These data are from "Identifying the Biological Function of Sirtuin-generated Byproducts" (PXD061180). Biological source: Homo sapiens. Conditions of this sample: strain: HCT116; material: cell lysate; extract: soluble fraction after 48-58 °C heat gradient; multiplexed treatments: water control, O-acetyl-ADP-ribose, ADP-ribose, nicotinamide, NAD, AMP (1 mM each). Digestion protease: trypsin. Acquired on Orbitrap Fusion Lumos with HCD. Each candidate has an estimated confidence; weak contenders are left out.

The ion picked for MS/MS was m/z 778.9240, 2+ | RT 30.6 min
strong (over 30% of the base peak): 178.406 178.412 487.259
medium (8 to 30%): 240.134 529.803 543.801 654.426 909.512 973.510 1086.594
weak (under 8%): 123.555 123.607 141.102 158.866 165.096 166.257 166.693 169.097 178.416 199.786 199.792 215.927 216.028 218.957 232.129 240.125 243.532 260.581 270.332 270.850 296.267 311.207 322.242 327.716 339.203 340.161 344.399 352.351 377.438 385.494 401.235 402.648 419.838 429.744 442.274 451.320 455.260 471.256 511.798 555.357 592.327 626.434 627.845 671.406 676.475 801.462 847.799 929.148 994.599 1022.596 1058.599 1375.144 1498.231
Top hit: (tmtpro)-HLVM(ox)GDIPAAVN
Match confidence: firm, 99%
Chemical formula: C62[13C]7H114N16[15N]2O20S; Calculated monoisotopic mass: 1555.8353 Da; Error: -1.2 ppm; Bonds covered: 9 of 11; Taxon: Homo sapiens; Cleavage: one end was not made by the enzyme
Ions assigned:
232.129,y(2)+
240.134,internal PAA
339.203,internal PAAV
442.274,b(1)+
471.256,y(5)+
487.259,b(6)++
543.801,b(7)++
555.357,b(2)+
592.327,b(8)++
626.434,a(3)+
627.845,b(9)++
654.426,b(3)+
801.462,b(4)+
909.512,b(6)-CH4SO+
973.510,b(6)+
1022.596,b(7)-CH4SO+
1058.599,a(7)+
1086.594,b(7)+